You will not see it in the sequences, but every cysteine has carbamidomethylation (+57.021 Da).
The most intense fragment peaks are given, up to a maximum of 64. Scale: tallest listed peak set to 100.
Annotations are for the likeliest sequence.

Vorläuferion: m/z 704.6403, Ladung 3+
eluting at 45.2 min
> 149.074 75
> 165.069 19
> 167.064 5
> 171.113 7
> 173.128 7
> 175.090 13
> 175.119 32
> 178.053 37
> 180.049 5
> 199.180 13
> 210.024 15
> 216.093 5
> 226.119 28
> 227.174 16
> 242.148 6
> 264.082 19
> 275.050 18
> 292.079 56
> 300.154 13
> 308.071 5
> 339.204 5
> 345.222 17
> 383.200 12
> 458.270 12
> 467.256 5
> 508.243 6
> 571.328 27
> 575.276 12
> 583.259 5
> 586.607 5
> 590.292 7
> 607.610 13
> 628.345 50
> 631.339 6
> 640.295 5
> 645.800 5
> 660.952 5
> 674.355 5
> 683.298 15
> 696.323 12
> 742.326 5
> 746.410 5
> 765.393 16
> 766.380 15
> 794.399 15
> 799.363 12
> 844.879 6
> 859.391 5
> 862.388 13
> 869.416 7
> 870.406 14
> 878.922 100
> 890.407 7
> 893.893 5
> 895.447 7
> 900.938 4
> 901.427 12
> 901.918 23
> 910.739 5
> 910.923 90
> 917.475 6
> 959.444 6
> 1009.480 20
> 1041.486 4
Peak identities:
- 878.922: y15-CH4SO++
- 910.923: y15++
- 292.079: b2
- 628.345: y6
- 175.119: y1
- 571.328: y5
- 901.918: y15-H2O++
- 264.082: a2
- 345.222: y3
- 765.393: y7
- 862.388: y14++
- 300.154: EGL internal
- 383.200: y7++
- 339.204: PQL internal
Top candidate: MCPQLQQYEM[Oxidation]HGPEGLR, carrying a sodium ion in place of a proton (+21.982 Da) at an undetermined site
Conf.: 40%
Observed mass: 2110.899 Da

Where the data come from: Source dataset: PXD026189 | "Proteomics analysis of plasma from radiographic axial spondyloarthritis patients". The sample material stems from Homo sapiens. Experimental condition: material: depleted plasma; time: baseline; treatment: none (pre-treatment); clinical group: axial spondyloarthritis, responder. Digestion protease: trypsin. Instrument: Q Exactive HF.